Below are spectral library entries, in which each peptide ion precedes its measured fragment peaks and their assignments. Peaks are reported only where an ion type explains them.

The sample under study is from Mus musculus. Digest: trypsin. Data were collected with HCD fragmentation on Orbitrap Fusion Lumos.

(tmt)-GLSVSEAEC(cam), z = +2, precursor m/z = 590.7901
* 133.043:1910 [immonium C(cam)]
* 173.092:416 [internal EA-CO]
* 179.049:7988 [y1]
* 199.072:842 [internal SE-H2O]
* 201.087:674 [internal EA]
* 217.082:723 [internal SE]
* 230.170:4810 [intact tag]
* 287.192:992 [b1]
* 290.081:3628 [y2-H2O]
* 372.281:1189 [a2]
* 400.276:4119 [b2]
* 459.313:667 [a3]
* 469.297:774 [b3-H2O]
* 487.308:5366 [b3]
* 568.366:810 [b4-H2O]
* 586.376:4146 [b4]
* 645.413:724 [a5]
* 655.398:3013 [b5-H2O]
* 673.408:4902 [b5]
* 774.456:3430 [a6]
* 784.440:1874 [b6-H2O]
* 802.451:10000 [b6]
* 845.493:1068 [a7]
* 873.487:4338 [b7]
* 974.533:916 [a8]
* 1002.530:1278 [b8]
Certainty: almost certain

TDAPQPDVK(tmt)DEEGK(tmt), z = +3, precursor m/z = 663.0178
* 189.087:361 [a2]
* 198.124:521 [internal PQ-CO]
* 213.087:168 [internal PD]
* 217.082:1315 [b2]
* 226.119:1539 [internal PQ]
* 230.170:796 [intact tag]
* 270.109:114 [b3-H2O]
* 288.119:303 [b3]
* 297.156:114 [internal APQ]
* 376.276:164 [y1]
* 385.172:109 [b4]
* 433.298:827 [y2]
* 473.293:103 [internal K(tmt)D]
* 562.340:643 [y3]
* 572.361:199 [internal DVK(tmt)]
* 582.338:793 [y6^2+]
* 631.872:2512 [y7^2+]
* 669.413:277 [internal PDVK(tmt)]
* 673.372:192 [y4-H2O]
* 680.874:119 [y8-NH3^2+]
* 689.385:801 [y8^2+]
* 691.383:881 [y4]
* 728.907:241 [y9-H2O^2+]
* 737.912:10000 [y9^2+]
* 784.440:609 [internal PDVK(tmt)D]
* 792.934:371 [y10-H2O^2+]
* 793.428:1212 [y10-NH3^2+]
* 801.941:319 [y10^2+]
* 806.409:665 [y5]
* 850.467:820 [y11^2+]
* 885.986:117 [y12^2+]
* 913.483:222 [internal PDVK(tmt)DE]
* 1163.666:188 [y6]
* 1474.813:246 [y9]
Certainty: almost certain

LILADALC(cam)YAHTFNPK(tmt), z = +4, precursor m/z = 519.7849
* 120.081:499 [immonium F]
* 133.043:914 [immonium C(cam)]
* 136.076:541 [immonium Y]
* 157.134:1315 [internal LA-CO]
* 159.077:362 [internal AD-CO]
* 181.109:299 [internal AH-CO]
* 185.129:1003 [internal LA]
* 187.072:635 [internal AD]
* 199.181:5298 [a2]
* 209.104:907 [internal AH]
* 221.104:218 [internal HT-H2O]
* 227.176:2333 [b2]
* 230.170:1802 [intact tag]
* 237.168:2034 [y2^2+]
* 239.114:843 [internal HT]
* 258.109:1001 [internal ADA]
* 274.122:253 [internal LC(cam)]
* 292.141:223 [internal AHT-H2O]
* 296.107:886 [internal C(cam)Y-CO]
* 298.213:402 [internal ILA]
* 300.156:2336 [internal LAD]
* 310.152:379 [internal AHT]
* 324.102:459 [internal C(cam)Y]
* 340.260:384 [b3]
* 371.193:1340 [internal LADA]
* 372.167:607 [internal YAH]
* 376.276:4351 [y1]
* 395.139:674 [internal C(cam)YA]
* 413.240:601 [internal ILAD]
* 473.216:248 [internal YAHT]
* 473.329:10000 [y2]
* 477.772:731 [y6-H2O^2+]
* 486.778:499 [y6^2+]
* 500.226:391 [internal HTFN]
* 526.325:317 [b5]
* 532.198:437 [internal C(cam)YAH]
* 569.364:313 [y3-H2O]
* 570.346:215 [y3-NH3]
* 587.372:1293 [y3]
* 597.361:315 [b6]
* 675.336:437 [y9-NH3^2+]
* 683.844:287 [y9^2+]
* 684.345:461 [y9^2+ 13C]
* 734.441:1364 [y4]
* 835.488:1466 [y5]
* 972.547:373 [y6]
Certainty: almost certain